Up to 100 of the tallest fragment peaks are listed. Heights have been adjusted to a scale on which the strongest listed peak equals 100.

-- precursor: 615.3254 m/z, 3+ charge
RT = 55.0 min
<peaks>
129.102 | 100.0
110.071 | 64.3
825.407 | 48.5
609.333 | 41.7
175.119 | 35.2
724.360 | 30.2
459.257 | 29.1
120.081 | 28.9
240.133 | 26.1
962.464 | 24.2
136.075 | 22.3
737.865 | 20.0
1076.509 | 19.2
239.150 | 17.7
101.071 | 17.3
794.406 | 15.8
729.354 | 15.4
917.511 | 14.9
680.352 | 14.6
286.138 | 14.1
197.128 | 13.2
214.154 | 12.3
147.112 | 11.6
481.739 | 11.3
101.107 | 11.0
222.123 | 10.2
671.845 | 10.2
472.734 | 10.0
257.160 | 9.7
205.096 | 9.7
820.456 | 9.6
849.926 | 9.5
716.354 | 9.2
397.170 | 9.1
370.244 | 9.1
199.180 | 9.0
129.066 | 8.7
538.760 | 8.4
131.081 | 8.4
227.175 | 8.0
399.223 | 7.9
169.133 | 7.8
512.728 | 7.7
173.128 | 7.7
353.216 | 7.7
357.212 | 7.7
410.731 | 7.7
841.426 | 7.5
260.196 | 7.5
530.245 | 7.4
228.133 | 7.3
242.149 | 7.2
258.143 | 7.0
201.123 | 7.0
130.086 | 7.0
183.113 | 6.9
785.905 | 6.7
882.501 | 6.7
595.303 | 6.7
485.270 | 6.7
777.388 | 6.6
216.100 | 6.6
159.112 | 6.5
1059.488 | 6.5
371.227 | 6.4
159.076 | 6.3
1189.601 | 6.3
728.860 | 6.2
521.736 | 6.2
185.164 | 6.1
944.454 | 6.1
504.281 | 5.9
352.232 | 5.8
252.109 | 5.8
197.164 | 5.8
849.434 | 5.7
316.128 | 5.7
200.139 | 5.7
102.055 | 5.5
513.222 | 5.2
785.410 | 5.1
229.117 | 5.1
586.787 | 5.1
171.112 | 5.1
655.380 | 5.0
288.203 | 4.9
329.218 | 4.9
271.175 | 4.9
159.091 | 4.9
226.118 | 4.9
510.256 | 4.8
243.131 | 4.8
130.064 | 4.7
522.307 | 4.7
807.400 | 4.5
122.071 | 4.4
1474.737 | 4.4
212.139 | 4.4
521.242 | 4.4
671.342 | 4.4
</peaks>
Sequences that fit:
- KQIN[Deamidated]GLLNHTDSAYIR (confidence 0.99)
Formula: C80H130N24O26
Calculated monoisotopic mass: 1842.9588 Da
Mass error: -2.4 ppm
Backbone bonds with an ion: 12 of 15
Order not shown by the fragments: K1-Q2, G5-L6, A13-Y14
Peak annotations: 110.07 (imm. H), 825.41 (y7), 609.33 (y5), 175.12 (y1), 724.36 (y6), 120.08 (b2-H2O++), 240.13 (b2-NH3), 962.46 (y8), 136.08 (imm. Y), 737.87 (y13++), 1076.51 (y9), 239.15 (b2-H2O), 101.07 (imm. Q), 794.41 (y14++), 729.35 (y13-NH3++), 680.35 (y12++), 286.14 (internal IN[Deamidated]G), 214.15 (internal QI-CO), 481.74 (y8++), 101.11 (a1), 671.85 (y12-NH3++), 472.73 (y8-H2O++), 257.16 (b2), 849.93 (y15-NH3++), 370.24 (b3), 199.18 (internal LL-CO), 538.76 (y9++), 131.08 (internal SA-CO), 227.18 (internal LL), 399.22 (internal IN[Deamidated]GL), 353.22 (b3-NH3), 530.25 (y9-NH3++), 228.13 (internal LN), 242.15 (internal QI), 201.12 (internal IN[Deamidated]-CO), 785.91 (y14-H2O++ 13C), 882.50 (b8), 595.30 (y10++), 485.27 (b4), 1059.49 (y9-NH3), 159.08 (internal SA), 1189.60 (y10), 728.86 (y13-H2O++), 944.45 (y8-H2O), 352.23 (b3-H2O), 252.11 (internal NH), 849.43 (y15-H2O++), 200.14 (internal LN-CO), 785.41 (y14-H2O++), 229.12 (internal IN[Deamidated]), 586.79 (y10-NH3++), 171.11 (internal GL), 655.38 (b6), 288.20 (y2), 271.18 (y2-NH3), 522.31 (y4), 807.40 (y7-H2O), 1474.74 (y13), 671.34 (y12-H2O++)

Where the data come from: The analysed material came from Drosophila melanogaster. Digestion protease: trypsin. MS instrument: Q Exactive | fragmentation: HCD.